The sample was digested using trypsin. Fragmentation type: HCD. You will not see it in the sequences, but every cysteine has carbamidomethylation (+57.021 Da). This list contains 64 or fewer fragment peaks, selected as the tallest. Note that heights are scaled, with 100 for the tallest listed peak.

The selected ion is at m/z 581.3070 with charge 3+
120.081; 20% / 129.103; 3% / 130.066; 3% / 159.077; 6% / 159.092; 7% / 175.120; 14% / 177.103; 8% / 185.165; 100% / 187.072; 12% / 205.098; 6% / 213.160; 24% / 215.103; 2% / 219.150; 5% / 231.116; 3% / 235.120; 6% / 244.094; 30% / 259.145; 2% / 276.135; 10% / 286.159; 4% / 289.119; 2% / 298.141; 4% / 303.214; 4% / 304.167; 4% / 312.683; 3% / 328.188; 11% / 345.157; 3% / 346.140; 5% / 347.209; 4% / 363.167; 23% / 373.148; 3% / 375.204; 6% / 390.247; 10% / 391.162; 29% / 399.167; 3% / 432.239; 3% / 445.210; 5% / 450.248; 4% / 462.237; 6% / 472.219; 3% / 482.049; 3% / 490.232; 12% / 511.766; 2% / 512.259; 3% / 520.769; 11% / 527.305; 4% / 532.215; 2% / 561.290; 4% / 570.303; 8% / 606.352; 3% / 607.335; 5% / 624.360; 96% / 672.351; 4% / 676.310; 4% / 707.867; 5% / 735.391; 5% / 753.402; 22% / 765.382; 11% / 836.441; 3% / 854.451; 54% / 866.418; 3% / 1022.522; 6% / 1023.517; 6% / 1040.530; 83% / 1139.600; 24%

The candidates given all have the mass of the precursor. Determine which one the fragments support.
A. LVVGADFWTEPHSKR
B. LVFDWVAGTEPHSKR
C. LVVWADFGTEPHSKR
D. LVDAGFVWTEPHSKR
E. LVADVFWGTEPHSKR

Choice D (LVDAGFVWTEPHSKR). Matched b and y ions: 12 for A, 10 for B, 10 for C, 17 for D and 11 for E.

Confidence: 99%
Identified fragments: 185.165 a2, 624.360 y5, 1040.530 y8, 854.451 y7, 244.094 int. DAG, 391.162 int. DAGF, 1139.600 y9, 213.160 b2, 753.402 y6, 120.081 immonium F, 175.120 y1, 187.072 int. DA, 765.382 y13^2, 328.188 b3, 520.769 y8^2, 276.135 int. AGF, 390.247 y3, 177.103 int. GF-28, 570.303 y9^2, 159.092 immonium W, 235.120 int. PH, 159.077 int. DA-28, 205.098 int. GF, 375.204 int. AGFV, 1023.517 y8-18 iso1, 1022.522 y8-18, 707.867 y12^2, 607.335 y5-17, 735.391 y6-18, 304.167 y5-17^2, 450.248 int. PHSK, 672.351 y11^2, 527.305 y4, 303.214 y2, 836.441 y7-18, 312.683 y5^2, 512.259 y8-17^2, 606.352 y5-18, 511.766 y8-18^2, 215.103 int. VD